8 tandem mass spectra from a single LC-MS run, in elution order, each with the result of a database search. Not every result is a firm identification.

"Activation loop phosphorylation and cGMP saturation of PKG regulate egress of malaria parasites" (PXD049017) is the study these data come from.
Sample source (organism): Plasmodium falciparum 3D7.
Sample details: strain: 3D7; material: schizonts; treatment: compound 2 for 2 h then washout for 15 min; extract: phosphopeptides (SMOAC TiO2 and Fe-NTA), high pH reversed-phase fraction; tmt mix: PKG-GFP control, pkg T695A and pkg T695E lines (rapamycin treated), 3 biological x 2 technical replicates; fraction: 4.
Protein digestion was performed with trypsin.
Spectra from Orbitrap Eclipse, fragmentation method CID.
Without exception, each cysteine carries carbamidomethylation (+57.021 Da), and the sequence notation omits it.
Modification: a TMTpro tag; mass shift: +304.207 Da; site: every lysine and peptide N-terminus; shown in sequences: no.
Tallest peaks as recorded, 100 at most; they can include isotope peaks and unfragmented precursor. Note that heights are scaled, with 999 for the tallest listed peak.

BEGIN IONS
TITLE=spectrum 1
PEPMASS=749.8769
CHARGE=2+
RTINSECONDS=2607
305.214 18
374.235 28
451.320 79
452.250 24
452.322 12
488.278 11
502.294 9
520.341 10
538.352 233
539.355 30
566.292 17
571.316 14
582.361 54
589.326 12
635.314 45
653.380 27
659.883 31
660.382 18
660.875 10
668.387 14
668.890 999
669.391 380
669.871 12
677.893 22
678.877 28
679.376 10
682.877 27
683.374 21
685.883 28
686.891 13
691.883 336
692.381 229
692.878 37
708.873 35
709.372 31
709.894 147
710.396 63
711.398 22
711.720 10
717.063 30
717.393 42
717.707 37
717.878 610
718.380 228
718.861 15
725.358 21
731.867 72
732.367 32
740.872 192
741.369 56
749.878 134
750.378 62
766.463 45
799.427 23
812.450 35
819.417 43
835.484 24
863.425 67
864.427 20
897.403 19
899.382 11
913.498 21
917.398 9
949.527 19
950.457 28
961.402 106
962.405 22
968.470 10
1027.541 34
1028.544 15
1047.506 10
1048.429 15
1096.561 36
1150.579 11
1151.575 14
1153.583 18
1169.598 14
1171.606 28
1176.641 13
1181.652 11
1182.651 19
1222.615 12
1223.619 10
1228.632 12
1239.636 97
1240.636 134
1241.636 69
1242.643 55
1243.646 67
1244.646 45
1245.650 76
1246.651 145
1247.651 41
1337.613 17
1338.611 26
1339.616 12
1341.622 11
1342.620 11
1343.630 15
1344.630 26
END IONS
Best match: M[Oxidation]NS[Phospho]LDSK
Match probability: 0.99
Runners-up: none found
PTMs: oxidation on M1 and phosphorylation on S3; Error: -0.2 ppm
Interpreted peaks:
305.214: intact tag
451.320: y1
452.250: b1
452.322: y1 isotope
502.294: b2-64
520.341: y2-18
538.352: y2
539.355: y2 isotope
566.292: b2
635.314: b3-98
653.380: y3
717.878: precursor-64^2
718.380: precursor-64^2 isotope
740.872: precursor-18^2
741.369: precursor-18^2 isotope
749.878: precursor^2
750.378: precursor^2 isotope
766.463: y4
835.484: y5-98
863.425: b5-98
864.427: b5-98 isotope
897.403: b5-64
949.527: y6-98
950.457: b6-98
961.402: b5
962.405: b5 isotope
1047.506: y6
1048.429: b6

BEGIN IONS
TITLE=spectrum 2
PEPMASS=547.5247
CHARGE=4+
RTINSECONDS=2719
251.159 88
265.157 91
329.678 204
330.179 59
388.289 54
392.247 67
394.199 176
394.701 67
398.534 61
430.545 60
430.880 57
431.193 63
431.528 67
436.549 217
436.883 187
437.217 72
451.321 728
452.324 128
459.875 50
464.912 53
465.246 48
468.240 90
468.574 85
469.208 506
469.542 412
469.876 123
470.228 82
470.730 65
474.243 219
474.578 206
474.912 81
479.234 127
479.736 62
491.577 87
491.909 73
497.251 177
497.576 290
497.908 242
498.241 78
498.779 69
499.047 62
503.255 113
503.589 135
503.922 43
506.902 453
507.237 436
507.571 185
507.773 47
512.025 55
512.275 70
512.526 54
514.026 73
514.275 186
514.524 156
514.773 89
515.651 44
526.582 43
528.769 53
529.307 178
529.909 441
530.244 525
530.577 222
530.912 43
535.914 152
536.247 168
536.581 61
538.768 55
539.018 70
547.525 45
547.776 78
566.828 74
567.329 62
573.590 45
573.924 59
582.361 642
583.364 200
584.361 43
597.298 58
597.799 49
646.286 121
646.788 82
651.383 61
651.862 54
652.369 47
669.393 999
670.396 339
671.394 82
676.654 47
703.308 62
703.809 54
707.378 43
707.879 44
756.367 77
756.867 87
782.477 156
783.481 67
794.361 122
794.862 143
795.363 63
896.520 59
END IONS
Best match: SHEETS[Phospho]VHNLSMK
Match probability: 0.70
Runners-up: SHEET[Phospho]SVHNLSMK (prob. 0.25)
Interpreted peaks (best match):
265.157: b2^2
329.678: b3^2
330.179: b3^2 isotope
392.247: b1
394.199: b4^2
394.701: b4^2 isotope
431.193: b8^3
431.528: b8^3 isotope
451.321: y1
452.324: y1 isotope
469.208: b9^3
469.542: b9^3 isotope
469.876: b9^3 2nd isotope
479.234: b6-98^2
479.736: b6-98^2 isotope
506.902: b10^3
507.237: b10^3 isotope
507.571: b10^3 2nd isotope
528.769: b7-98^2
529.307: b2
535.914: b11^3
536.247: b11^3 isotope
536.581: b11^3 2nd isotope
547.525: precursor^4
547.776: precursor^4 isotope
566.828: y7^2
567.329: y7^2 isotope
582.361: y2
583.364: y2 isotope
597.298: b8-98^2
597.799: b8-98^2 isotope
646.286: b8^2
646.788: b8^2 isotope
651.383: y3-18
651.862: y9-98^2
652.369: y9-98^2 isotope
669.393: y3
670.396: y3 isotope
671.394: y3 2nd isotope
703.308: b9^2
703.809: b9^2 isotope
756.367: y10-18^2
756.867: y10-18^2 isotope
782.477: y4
783.481: y4 isotope
794.361: b11-18^2
794.862: b11-18^2 isotope
795.363: b11-18^2 2nd isotope
896.520: y5

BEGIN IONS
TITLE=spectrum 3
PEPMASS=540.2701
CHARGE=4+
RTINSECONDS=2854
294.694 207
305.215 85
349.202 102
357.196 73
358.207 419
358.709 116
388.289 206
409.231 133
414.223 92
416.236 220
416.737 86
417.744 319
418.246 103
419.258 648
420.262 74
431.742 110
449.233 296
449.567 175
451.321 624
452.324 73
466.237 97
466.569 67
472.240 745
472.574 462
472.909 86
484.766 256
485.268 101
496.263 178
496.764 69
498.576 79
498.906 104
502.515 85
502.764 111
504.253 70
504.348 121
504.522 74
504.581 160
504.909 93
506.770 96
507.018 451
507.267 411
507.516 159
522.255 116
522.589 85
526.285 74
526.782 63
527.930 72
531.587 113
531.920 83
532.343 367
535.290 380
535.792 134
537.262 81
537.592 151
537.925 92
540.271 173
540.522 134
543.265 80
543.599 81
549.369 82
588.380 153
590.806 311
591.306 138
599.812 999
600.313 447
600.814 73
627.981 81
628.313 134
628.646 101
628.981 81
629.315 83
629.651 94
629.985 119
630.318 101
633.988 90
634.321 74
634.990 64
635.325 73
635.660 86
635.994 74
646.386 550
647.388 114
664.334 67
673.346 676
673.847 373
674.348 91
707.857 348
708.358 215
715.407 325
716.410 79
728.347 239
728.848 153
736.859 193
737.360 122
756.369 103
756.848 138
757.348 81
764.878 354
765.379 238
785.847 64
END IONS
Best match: NINS[Phospho]FETHNEHK
Match probability: 0.99
Runners-up: none found
PTMs: phosphorylation on S4; Error: +0.5 ppm
Interpreted peaks:
294.694: y2^2
305.215: intact tag
357.196: y6^3
416.236: y4^2
416.737: y4^2 isotope
419.258: b1
420.262: b1 isotope
449.233: y8^3
449.567: y8^3 isotope
451.321: y1
452.324: y1 isotope
484.766: y5^2
485.268: y5^2 isotope
504.348: a2
526.285: y6-18^2
526.782: y6-18^2 isotope
532.343: b2
535.290: y6^2
535.792: y6^2 isotope
540.271: precursor^4
540.522: precursor^4 isotope
588.380: y2
590.806: y7-18^2
591.306: y7-18^2 isotope
599.812: y7^2
600.313: y7^2 isotope
600.814: y7^2 2nd isotope
646.386: b3
647.388: b3 isotope
664.334: y8-18^2
673.346: y8^2
673.847: y8^2 isotope
674.348: y8^2 2nd isotope
707.857: y9-98^2
708.358: y9-98^2 isotope
715.407: b4-98
716.410: b4-98 isotope
736.859: b10-98^2
737.360: b10-98^2 isotope
756.848: y9^2
757.348: y9^2 isotope
764.878: y10-98^2
765.379: y10-98^2 isotope
785.847: b10^2

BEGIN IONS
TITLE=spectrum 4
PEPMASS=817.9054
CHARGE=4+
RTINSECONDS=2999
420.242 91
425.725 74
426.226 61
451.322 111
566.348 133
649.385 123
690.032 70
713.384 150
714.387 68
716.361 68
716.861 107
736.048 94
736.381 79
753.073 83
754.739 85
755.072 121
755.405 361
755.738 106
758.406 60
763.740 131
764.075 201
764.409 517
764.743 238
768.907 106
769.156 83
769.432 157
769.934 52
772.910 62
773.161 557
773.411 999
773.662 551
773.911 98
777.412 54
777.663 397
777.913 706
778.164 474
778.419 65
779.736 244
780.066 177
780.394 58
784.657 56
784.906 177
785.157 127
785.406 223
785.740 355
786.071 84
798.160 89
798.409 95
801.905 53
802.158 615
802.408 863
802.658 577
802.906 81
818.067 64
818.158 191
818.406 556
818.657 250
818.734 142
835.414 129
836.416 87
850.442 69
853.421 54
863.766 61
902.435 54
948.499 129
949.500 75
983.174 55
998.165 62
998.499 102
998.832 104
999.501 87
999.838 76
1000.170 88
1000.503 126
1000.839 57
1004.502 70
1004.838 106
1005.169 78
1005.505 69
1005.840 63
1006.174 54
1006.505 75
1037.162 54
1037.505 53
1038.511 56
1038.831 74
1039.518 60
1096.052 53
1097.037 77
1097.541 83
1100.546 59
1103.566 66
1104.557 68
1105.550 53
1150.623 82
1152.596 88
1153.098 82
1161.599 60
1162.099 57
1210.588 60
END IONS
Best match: DTQGELS[Phospho]SQKGNEENIHM[Oxidation]DK
Match probability: 0.45
Runners-up: DTQGELSS[Phospho]QKGNEENIHM[Oxidation]DK (prob. 0.45)
Interpreted peaks (best match):
420.242: b1
425.725: y4^2
426.226: y4^2 isotope
451.322: y1
566.348: y2
649.385: y3-64
713.384: y3
714.387: y3 isotope
801.905: precursor-64^4
835.414: b5
836.416: b5 isotope
850.442: y4
948.499: b6
949.500: b6 isotope

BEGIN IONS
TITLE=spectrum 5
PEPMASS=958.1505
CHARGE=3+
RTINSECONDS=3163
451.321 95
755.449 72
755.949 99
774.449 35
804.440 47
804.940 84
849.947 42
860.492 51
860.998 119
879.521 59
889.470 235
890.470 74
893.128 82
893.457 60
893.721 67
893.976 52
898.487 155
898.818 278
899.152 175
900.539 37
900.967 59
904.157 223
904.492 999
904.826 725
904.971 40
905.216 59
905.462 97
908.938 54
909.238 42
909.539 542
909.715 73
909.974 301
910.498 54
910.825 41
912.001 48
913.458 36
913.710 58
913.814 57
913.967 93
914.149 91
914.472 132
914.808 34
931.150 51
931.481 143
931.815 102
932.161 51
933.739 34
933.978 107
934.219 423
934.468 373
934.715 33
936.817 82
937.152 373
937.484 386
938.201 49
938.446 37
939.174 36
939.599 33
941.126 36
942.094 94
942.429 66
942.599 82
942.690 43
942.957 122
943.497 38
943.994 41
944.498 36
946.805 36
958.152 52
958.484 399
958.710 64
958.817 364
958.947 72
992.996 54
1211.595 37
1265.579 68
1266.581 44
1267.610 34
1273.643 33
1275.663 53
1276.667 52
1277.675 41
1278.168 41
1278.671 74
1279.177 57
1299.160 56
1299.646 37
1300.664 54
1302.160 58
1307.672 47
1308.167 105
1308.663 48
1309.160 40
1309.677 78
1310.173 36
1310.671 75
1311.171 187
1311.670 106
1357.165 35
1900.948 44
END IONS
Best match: NNQIDNM[Oxidation]DKES[Phospho]NSNLK
Match probability: 0.85
Runners-up: NNQIDNM[Oxidation]DKESNS[Phospho]NLK (prob. 0.05)
PTMs: oxidation on M7 and phosphorylation on S11; Error: +1.4 ppm
Interpreted peaks (best match):
451.321: y1
755.449: y8-98^2
755.949: y8-98^2 isotope
774.449: b4
804.440: y8^2
804.940: y8^2 isotope
879.521: y5
889.470: b5
890.470: b5 isotope
904.971: b10-18^2
905.462: b10-17^2
913.967: b10^2
914.472: b10^2 isotope
936.817: precursor-64^3
943.497: y11-98^2
943.994: y11-98^2 isotope
944.498: y11-98^2 2nd isotope
958.152: precursor^3
1265.579: b8
1266.581: b8 isotope

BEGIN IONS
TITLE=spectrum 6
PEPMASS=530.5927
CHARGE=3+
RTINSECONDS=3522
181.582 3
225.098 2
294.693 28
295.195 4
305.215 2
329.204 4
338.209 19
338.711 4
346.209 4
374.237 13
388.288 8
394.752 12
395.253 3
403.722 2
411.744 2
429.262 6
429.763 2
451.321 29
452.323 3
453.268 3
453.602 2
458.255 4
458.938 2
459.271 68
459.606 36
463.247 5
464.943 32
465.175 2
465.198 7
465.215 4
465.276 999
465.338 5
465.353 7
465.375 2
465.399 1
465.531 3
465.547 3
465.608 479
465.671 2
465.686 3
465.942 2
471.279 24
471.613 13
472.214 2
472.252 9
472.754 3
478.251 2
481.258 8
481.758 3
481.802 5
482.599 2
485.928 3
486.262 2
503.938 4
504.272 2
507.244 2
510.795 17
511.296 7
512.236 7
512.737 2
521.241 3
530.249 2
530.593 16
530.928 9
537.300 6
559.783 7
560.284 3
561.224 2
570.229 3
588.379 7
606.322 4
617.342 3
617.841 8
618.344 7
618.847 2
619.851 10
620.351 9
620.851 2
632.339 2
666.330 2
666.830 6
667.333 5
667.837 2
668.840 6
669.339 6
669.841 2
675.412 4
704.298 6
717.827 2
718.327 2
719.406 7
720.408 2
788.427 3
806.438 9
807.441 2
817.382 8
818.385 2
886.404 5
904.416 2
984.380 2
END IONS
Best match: S[Phospho]YS[Phospho]LSHK
Match probability: 0.65
Runners-up: S[Phospho]Y[Phospho]SLSHK (prob. 0.15); SY[Phospho]S[Phospho]LSHK (prob. 0.05)
Interpreted peaks (best match):
294.693: y2^2
295.195: y2^2 isotope
305.215: intact tag
329.204: y3-18^2
338.209: y3^2
338.711: y3^2 isotope
394.752: y4^2
395.253: y4^2 isotope
429.262: y5-98^2
429.763: y5-98^2 isotope
451.321: y1
452.323: y1 isotope
472.214: b1
478.251: y5^2
510.795: y6-98^2
511.296: y6-98^2 isotope
521.241: b6-98^2
530.593: precursor^3
530.928: precursor^3 isotope
537.300: b2-98
559.783: y6^2
560.284: y6^2 isotope
561.224: b6-18^2
570.229: b6^2
588.379: y2
675.412: y3
704.298: b3-98
817.382: b4-98
818.385: b4-98 isotope
904.416: b5-98
984.380: b5-18

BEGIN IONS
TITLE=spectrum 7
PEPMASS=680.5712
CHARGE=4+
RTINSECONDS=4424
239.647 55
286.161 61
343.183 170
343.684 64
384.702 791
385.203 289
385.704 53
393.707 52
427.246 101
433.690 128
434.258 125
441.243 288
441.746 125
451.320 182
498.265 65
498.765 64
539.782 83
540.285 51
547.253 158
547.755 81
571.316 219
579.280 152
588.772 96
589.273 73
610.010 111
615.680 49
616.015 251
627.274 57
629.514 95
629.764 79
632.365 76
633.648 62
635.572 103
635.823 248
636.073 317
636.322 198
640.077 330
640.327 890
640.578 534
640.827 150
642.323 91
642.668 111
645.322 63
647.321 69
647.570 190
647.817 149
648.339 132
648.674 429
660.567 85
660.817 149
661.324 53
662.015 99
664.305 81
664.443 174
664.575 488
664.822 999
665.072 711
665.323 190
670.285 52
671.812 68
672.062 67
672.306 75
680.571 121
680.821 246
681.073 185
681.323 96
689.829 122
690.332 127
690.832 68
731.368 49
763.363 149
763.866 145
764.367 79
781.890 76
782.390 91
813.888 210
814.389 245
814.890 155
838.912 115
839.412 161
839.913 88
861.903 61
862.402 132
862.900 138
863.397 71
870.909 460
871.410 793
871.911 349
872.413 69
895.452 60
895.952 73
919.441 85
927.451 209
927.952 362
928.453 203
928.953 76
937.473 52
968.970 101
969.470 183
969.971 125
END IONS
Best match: EHNT[Phospho]LNTFPNM[Oxidation]ALNEDFRR
Match probability: 0.98
Runners-up: none found
PTMs: phosphorylation on T4 and oxidation on M11; Error: +0.4 ppm
Interpreted peaks:
239.647: y3^2
286.161: b2^2
343.183: b3^2
343.684: b3^2 isotope
384.702: b4-98^2
385.203: b4-98^2 isotope
385.704: b4-98^2 2nd isotope
433.690: b4^2
434.258: b1
441.243: b5-98^2
441.746: b5-98^2 isotope
498.265: b6-98^2
498.765: b6-98^2 isotope
547.253: b6^2
547.755: b6^2 isotope
571.316: b2
588.772: b7-18^2
589.273: b7-18^2 isotope
664.575: precursor-64^4
664.822: precursor-64^4 isotope
665.072: precursor-64^4 2nd isotope
665.323: precursor-64^4 3rd isotope
680.571: precursor^4
680.821: precursor^4 isotope
681.073: precursor^4 2nd isotope
681.323: precursor^4 3rd isotope
689.829: y11^2
690.332: y11^2 isotope
690.832: y11^2 2nd isotope
731.368: y12-64^2
763.363: y12^2
763.866: y12^2 isotope
764.367: y12^2 2nd isotope
781.890: y13-64^2
782.390: y13-64^2 isotope
813.888: y13^2
814.389: y13^2 isotope
814.890: y13^2 2nd isotope
838.912: y14-64^2
839.412: y14-64^2 isotope
839.913: y14-64^2 2nd isotope
861.903: y14-18^2
862.402: y14-17^2
862.900: y14-17^2 isotope
863.397: y14-17^2 2nd isotope
870.909: y14^2
871.410: y14^2 isotope
871.911: y14^2 2nd isotope
872.413: y14^2 3rd isotope
895.452: y15-64^2
895.952: y15-64^2 isotope
927.451: y15^2
927.952: y15^2 isotope
928.453: y15^2 2nd isotope
928.953: y15^2 3rd isotope
968.970: y16-98^2
969.470: y16-98^2 isotope
969.971: y16-98^2 2nd isotope

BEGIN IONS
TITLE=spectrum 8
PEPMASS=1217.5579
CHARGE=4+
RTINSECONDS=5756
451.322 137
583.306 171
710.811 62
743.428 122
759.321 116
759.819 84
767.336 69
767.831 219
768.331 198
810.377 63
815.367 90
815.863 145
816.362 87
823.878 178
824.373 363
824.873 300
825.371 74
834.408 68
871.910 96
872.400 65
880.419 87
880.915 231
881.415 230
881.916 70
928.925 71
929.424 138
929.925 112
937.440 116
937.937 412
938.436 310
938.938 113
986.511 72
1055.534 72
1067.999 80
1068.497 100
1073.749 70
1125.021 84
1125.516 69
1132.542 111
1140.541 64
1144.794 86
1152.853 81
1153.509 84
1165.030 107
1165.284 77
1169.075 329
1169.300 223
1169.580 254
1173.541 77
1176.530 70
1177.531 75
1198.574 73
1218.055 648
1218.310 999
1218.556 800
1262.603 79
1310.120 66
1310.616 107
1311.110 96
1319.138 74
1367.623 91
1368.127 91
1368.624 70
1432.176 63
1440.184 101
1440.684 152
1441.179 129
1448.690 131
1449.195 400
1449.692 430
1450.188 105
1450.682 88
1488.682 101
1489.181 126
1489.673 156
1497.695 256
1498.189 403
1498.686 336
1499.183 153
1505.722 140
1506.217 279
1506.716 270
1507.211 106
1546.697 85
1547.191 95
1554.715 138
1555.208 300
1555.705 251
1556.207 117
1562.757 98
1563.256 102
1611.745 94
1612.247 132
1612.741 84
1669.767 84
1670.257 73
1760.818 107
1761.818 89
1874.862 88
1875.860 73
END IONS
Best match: YDNHNNNENNLINPYNLEQNNQTFNQHIS[Phospho]NEYEK
Match probability: 0.99
Runners-up: none found
PTMs: phosphorylation on S29; Error: -3.4 ppm
Interpreted peaks:
451.322: y1
583.306: b2
743.428: y3
767.336: b10^2
815.367: b11-17^2
815.863: b11-17^2 isotope
816.362: b11-17^2 2nd isotope
823.878: b11^2
834.408: b4
871.910: b12-17^2
880.419: b12^2
928.925: b13-17^2
929.424: b13-17^2 isotope
929.925: b13-17^2 2nd isotope
937.440: b13^2
986.511: y5
1055.534: y6-98
1140.541: y16-98^2
1153.509: y6
1176.530: b7
1177.531: b7 isotope
1367.623: y19^2
1368.127: y19^2 isotope
1368.624: y19^2 2nd isotope
1448.690: y21-98^2
1449.195: y21-98^2 isotope
1449.692: y21-98^2 2nd isotope
1450.188: y21-98^2 3rd isotope
1488.682: y21-18^2
1489.181: y21-18^2 isotope
1489.673: y21-18^2 2nd isotope
1497.695: y21^2
1498.189: y21^2 isotope
1498.686: y21^2 2nd isotope
1499.183: y21^2 3rd isotope
1505.722: y22-98^2
1506.217: y22-98^2 isotope
1506.716: y22-98^2 2nd isotope
1507.211: y22-98^2 3rd isotope
1554.715: y22^2
1555.208: y22^2 isotope
1555.705: y22^2 2nd isotope
1556.207: y22^2 3rd isotope
1611.745: b24^2
1612.247: b24^2 isotope
1612.741: b24^2 2nd isotope